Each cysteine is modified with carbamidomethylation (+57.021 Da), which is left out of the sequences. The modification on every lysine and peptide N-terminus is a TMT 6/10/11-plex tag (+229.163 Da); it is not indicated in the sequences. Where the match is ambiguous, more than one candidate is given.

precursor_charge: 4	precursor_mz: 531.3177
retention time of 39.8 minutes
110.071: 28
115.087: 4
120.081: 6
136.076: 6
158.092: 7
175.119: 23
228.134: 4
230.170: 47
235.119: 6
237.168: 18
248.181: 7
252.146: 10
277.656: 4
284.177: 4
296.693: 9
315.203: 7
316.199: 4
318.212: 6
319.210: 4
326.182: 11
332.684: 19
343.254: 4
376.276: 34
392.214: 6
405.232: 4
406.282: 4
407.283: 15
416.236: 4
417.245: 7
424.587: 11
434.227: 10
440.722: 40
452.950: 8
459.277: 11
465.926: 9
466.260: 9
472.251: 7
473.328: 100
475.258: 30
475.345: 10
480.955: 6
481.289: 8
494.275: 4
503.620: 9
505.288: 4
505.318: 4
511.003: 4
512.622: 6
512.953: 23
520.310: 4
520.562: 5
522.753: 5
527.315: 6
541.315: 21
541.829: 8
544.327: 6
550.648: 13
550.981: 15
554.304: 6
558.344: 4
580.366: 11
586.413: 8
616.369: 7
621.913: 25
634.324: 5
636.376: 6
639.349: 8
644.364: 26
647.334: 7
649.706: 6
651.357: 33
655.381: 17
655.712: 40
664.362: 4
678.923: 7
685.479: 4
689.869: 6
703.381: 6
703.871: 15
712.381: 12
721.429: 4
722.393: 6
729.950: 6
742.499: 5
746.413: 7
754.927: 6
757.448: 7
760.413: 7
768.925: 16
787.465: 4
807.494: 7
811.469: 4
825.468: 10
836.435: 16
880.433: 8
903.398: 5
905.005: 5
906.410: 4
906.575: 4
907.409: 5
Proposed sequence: YRDTDGKELLPK
How sure: 99%
Not ruled out: none
PTMs: only the fixed ones
Elemental formula: C87[13C]12H163N20[15N]3O27
Calculated monoisotopic mass: 2121.2402 Da
Cleavages seen: 7 of 11
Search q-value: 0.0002
Source protein: 6-phosphogluconate dehydrogenase, decarboxylating (Pgd, Q9DCD0)
Organism: Mus musculus
Residues whose order the peaks leave open: Y1-R2, T4-D5, G6-E8
Fragment ions: {"473.328": "y2", "230.170": "intact tag", "440.722": "b5(2+)", "376.276": "y1", "475.258": "b8(3+)", "621.913": "y7(2+)", "512.953": "b9(3+)", "332.684": "b3(2+)", "237.168": "y2(2+)", "768.925": "b9(2+)", "550.981": "b10(3+) isotope", "703.871": "b8-17(2+)", "550.648": "b10(3+)", "712.381": "b8(2+)", "825.468": "b10(2+)", "639.349": "b7-17(2+)", "586.413": "y3", "880.433": "b5", "760.413": "b9-17(2+)", "647.334": "b3-17", "729.950": "y9(2+)", "703.381": "b8-18(2+)", "544.327": "internal GKE", "136.076": "Imm-Y", "787.465": "y10(2+)", "664.362": "b3"}

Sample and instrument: Species: Mus musculus. Recorded for this sample: strain: C57BL/6N; sex: male and female mixed in TMT set. The protease here was trypsin. The instrument was Orbitrap Exploris 240, and the fragmentation method was HCD.